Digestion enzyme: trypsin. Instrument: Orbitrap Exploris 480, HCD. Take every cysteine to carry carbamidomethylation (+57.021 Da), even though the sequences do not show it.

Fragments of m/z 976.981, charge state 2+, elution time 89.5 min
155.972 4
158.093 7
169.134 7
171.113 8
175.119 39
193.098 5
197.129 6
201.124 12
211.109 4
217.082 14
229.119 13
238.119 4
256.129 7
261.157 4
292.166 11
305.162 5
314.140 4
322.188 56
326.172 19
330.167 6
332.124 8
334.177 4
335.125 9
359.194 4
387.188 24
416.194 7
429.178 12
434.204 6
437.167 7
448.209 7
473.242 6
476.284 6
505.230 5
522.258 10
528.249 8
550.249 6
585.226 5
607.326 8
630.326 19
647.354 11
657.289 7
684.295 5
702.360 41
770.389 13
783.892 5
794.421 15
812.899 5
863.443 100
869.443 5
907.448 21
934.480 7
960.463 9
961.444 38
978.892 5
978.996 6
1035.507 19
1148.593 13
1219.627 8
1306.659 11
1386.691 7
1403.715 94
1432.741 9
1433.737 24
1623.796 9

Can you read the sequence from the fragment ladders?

The 2+ precursor at m/z 976.981 corresponds to a neutral mass of 1951.947 Da.

y ions: C-terminus first, starting mass water plus a proton (19.018):
y1 175.119: +156.101 = R
y? 476.284: +301.165 = a stretch of undetermined residues
y? 607.326: +131.042 = M
y? 770.389: +163.063 = Y
y? 907.448: +137.059 = H
y? 1035.507: +128.059 = Q
y? 1148.593: +113.086 = L/I
y? 1219.627: +71.034 = A
y? 1306.659: +87.032 = S
y? 1403.715: +97.056 = P
y? 1623.796: +220.081 = a gap consistent with G + Y
Remaining mass between the last y ion and MH+: 329.16 = a stretch of undetermined residues

The b series is read from the N-terminus and starts from a proton (1.007):
b2 217.082: +216.075 = a gap consistent with D + T, or E + S
b3 330.167: +113.085 = L/I
b4 387.188: +57.021 = G
b5 550.249: +163.061 = Y

Sequence with mass gaps: <gap 216.075>LGYPSALQHYM<gap 301.165>R. L stands for leucine or isoleucine, which have the same mass.

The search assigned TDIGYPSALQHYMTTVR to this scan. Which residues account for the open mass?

216.075 Da is TD, whose residues add up to 216.075.
301.165 Da is TTV, whose residues add up to 301.164.
The whole peptide comes to 1951.946 Da, against 1951.947 measured.

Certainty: 99%
Identified fragments:
mz,ion
158.093,y1-17
175.119,y1
217.082,b2
238.119,internal-PSA-18
256.129,internal-PSA
330.167,b3
334.177,internal-IGY
359.194,a4
387.188,b4
476.284,y4
522.258,a5
550.249,b5
607.326,y5
702.360,y12^2+
770.389,y6
783.892,y13^2+
907.448,y7
1035.507,y8
1148.593,y9
1219.627,y10
1306.659,y11
1386.691,y12-17
1403.715,y12
1623.796,y14